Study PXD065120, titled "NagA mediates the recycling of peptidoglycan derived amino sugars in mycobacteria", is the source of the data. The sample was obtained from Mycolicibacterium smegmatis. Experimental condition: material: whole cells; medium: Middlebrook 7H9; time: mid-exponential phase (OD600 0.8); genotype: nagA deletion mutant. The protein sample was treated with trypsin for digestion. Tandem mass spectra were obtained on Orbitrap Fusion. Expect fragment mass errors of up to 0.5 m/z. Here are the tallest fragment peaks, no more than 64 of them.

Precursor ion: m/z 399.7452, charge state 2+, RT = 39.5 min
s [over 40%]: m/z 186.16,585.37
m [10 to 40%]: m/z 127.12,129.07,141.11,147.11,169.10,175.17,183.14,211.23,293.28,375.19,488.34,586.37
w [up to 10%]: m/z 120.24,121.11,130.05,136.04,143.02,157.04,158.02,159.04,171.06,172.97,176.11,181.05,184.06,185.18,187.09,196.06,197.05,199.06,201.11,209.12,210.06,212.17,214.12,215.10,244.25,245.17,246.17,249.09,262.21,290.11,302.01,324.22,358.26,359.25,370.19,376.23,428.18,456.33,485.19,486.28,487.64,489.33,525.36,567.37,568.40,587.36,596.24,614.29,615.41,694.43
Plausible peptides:
#1 NVPLLSR | very high
Chemical formula: C35H63N11O10
Monoisotopic mass: 797.4759 Da
Error: -0.1 ppm
Intensity explained: 59%
Source protein: NAD(+) diphosphatase (MSMEG_1946, A0QTS4)
Location: 11-17
Protein's organism: Mycolicibacterium smegmatis
Residues the ladder does not order: N1-V2
Fragment assignments: {"157.04": "y1-H2O", "175.17": "y1", "186.16": "a2", "214.12": "b2", "244.25": "y2-H2O", "262.21": "y2", "293.28": "y5 2+ or b3-H2O", "358.26": "y3-NH3", "375.19": "y3", "376.23": "y3 isotope", "488.34": "y4", "489.33": "y4 isotope", "567.37": "y5-H2O", "585.37": "y5", "586.37": "y5 isotope"}